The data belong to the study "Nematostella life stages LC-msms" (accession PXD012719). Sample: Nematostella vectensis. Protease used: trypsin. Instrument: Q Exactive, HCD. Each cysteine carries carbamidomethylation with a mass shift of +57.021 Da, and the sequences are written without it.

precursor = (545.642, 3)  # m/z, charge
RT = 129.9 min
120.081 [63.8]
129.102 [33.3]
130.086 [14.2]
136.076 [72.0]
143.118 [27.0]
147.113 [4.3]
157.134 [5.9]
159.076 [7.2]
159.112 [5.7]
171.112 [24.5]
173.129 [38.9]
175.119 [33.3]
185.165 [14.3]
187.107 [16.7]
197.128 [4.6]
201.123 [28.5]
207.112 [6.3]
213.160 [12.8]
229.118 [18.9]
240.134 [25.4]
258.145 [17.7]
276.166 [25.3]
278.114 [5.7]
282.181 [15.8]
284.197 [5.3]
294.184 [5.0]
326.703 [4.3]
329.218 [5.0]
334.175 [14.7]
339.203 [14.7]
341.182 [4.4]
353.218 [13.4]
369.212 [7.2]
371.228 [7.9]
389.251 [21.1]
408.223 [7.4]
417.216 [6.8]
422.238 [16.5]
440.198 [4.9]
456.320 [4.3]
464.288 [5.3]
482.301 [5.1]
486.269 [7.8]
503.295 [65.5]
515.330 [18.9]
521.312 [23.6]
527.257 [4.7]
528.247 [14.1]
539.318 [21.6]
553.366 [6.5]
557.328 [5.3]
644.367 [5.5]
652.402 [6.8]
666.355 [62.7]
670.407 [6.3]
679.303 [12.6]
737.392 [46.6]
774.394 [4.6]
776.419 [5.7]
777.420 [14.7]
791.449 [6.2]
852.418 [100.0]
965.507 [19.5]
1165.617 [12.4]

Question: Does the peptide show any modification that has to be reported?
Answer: Nope.

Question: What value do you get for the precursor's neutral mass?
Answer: From (m/z − 1.00728) × 3 we get 1633.904 Da.

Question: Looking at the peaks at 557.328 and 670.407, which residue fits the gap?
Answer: Gap 113.079: leucine or isoleucine (L/I), residue mass 113.084.

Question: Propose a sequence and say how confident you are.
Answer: VASVISLLDAYNLTR
Certainty: very high

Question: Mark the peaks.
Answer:
ion	m/z
y1	175.119
y2	276.166
y3	389.251
y4	503.295
y5	666.355
y6	737.392
y7	852.418
y8	965.507
y10	1165.617
b2	171.112
b3	258.145
b6	557.328
b7	670.407
y4-NH3	486.269
b3-H2O	240.134
b4-H2O	339.203
b6-H2O	539.318
b7-H2O	652.402
a2	143.118
int AS	159.076
int SV-CO	159.112
int IS-CO	173.129
int VI-CO	185.165
int SV	187.107
int IS	201.123
int VI	213.160
int LD	229.118
int YN	278.114
int ASVI	371.228
imm Y	136.076

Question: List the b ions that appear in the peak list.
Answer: b2, b3, b6 and b7.

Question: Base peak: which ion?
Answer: m/z: 852.418 | Ion: y7 | Description: the last 7 residues (DAYNLTR), charge 1+

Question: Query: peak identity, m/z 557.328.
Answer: At m/z 557.328: b6, corresponding to the first 6 residues (VASVIS), charge 1+.